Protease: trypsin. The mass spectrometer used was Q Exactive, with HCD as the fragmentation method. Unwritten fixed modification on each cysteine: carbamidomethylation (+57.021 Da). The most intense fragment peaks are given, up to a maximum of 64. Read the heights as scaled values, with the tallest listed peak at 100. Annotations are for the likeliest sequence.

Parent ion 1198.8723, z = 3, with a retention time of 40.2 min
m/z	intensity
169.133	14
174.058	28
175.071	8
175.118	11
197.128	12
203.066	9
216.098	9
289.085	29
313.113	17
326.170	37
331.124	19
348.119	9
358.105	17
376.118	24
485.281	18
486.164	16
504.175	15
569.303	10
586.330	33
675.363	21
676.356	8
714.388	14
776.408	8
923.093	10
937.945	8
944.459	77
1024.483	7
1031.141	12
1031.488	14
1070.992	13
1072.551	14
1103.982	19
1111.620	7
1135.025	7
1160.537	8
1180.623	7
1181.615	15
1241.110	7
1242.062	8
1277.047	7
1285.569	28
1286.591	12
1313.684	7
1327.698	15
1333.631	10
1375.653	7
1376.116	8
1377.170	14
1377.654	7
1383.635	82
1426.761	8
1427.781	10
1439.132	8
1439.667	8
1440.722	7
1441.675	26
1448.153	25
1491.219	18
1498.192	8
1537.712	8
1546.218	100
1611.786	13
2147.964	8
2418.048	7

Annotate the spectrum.
175.118: y1 +R
675.363: y5
944.459: y8 +PGD
1072.551: y9 +K
937.945: y16++
1103.982: y19++ +CGD
1160.537: y20++ +I
1242.062: y21++ +Y
1285.569: y22++ +S
1383.635: y24++ +PV
1448.153: y25++ +E
1546.218: y27++ +PV
174.058: b1 +[Acetyl]-M
289.085: b2 +D
376.118: b3 +S
504.175: b4 +Q
1277.047: y22-NH3++
1439.132: y25-H2O++
1537.712: y27-NH3++
358.105: b3-H2O
486.164: b4-H2O
348.119: a3
169.133: internal PV-CO
175.071: internal DS-CO
197.128: internal PV
203.066: internal DS
216.098: internal SQ
313.113: internal DSQ-H2O
326.170: internal PVE
331.124: internal DSQ

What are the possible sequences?
[Acetyl]-MDSQPVEPVSYICGDCGQENTLKPGDVIQCR
Reliability: almost certain